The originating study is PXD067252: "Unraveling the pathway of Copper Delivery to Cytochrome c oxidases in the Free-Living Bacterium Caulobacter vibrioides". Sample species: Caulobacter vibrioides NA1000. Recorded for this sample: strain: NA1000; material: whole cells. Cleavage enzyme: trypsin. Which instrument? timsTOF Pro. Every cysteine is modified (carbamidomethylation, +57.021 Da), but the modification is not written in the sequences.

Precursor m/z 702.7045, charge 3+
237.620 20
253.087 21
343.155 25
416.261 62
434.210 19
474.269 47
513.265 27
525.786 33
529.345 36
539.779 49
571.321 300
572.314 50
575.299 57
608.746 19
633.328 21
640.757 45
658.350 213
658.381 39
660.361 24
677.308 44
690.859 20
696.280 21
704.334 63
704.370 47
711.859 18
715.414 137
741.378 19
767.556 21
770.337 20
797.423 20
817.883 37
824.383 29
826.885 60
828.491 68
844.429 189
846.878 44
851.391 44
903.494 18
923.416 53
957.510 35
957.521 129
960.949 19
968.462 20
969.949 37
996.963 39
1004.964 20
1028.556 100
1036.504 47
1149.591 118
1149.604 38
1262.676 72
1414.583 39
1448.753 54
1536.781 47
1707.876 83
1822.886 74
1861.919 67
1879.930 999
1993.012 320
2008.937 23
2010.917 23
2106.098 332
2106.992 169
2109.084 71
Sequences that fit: {"LLGDNLTDHVALWSPLGER": "99%"}
PTMs: none; Calculated monoisotopic mass: 2105.0906 Da; Precursor error: +0.5 ppm; Bonds covered: 11 of 18; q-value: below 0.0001; Source protein: histidine kinase (CCNA_02587, A0A0H3CAX2); Neutral mass: 2105.092 Da
Fragment ions: 1879.930 = y17, 2106.098 = precursor, 1993.012 = y18, 571.321 = y5, 658.350 = y6, 844.429 = y7, 1149.591 = b11, 1028.556 = y9, 1707.876 = y15, 1822.886 = y16, 1262.676 = b12, 1861.919 = y17-H2O, 575.299 = b11^2+, 1448.753 = b13, 539.779 = b10^2+, 474.269 = y4, 957.510 = y8, 513.265 = b5, 797.423 = y14^2+